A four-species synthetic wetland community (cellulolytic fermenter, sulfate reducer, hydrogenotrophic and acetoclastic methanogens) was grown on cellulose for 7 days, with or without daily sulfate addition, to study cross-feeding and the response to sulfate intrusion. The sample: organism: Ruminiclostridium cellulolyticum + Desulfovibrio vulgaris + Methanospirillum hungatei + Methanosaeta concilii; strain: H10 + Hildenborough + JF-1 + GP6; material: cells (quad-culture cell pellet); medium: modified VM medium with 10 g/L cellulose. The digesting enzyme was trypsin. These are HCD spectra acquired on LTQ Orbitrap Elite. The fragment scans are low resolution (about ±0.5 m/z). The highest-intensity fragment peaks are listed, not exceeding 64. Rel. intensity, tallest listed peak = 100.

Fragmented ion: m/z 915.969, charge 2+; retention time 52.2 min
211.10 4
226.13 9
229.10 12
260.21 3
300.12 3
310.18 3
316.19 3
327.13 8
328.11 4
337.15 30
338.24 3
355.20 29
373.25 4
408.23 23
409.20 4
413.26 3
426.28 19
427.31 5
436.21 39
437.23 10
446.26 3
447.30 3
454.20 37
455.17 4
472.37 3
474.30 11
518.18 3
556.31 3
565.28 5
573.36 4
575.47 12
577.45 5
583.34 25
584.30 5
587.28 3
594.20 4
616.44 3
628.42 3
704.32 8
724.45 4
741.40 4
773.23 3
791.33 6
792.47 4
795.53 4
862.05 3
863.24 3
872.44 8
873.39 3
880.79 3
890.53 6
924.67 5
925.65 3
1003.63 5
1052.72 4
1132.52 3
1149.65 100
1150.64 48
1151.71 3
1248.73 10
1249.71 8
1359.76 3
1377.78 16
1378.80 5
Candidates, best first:
1) [Gln->pyro-Glu]-QVGSVEVPQEAFMSVLK: 99%
Modifications: cyclisation to pyroglutamate on the N-terminus; Explained intensity: 71%; Cleavages seen: 12 of 16; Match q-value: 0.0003; Protein match: Elongation factor 4 (lepA, B8I3E6); Protein positions: 584-600; Species: Ruminiclostridium cellulolyticum
Peak labels:
211.10 4 b2
226.13 9 none
229.10 12 none
260.21 3 y2
300.12 3 none
310.18 3 none
316.19 3 none
327.13 8 a4
328.11 4 none
337.15 30 b4-H2O
338.24 3 none
355.20 29 b4
373.25 4 none
408.23 23 none
409.20 4 none
413.26 3 none
426.28 19 a5
427.31 5 none
436.21 39 b5-H2O
437.23 10 none
446.26 3 y4
447.30 3 none
454.20 37 b5
455.17 4 b5 13C
472.37 3 none
474.30 11 none
518.18 3 none
556.31 3 none
565.28 5 b6-H2O
573.36 4 none
575.47 12 y10²⁺
577.45 5 y5
583.34 25 b6
584.30 5 b6 13C
587.28 3 none
594.20 4 none
616.44 3 none
628.42 3 none
704.32 8 none
724.45 4 y6
741.40 4 none
773.23 3 none
791.33 6 none
792.47 4 none
795.53 4 y7
862.05 3 none
863.24 3 none
872.44 8 none
873.39 3 none
880.79 3 none
890.53 6 b9-NH3
924.67 5 y8
925.65 3 y8 13C
1003.63 5 none
1052.72 4 y9
1132.52 3 none
1149.65 100 y10
1150.64 48 y10 13C
1151.71 3 none
1248.73 10 y11
1249.71 8 y11 13C
1359.76 3 y12-H2O
1377.78 16 y12
1378.80 5 y12 13C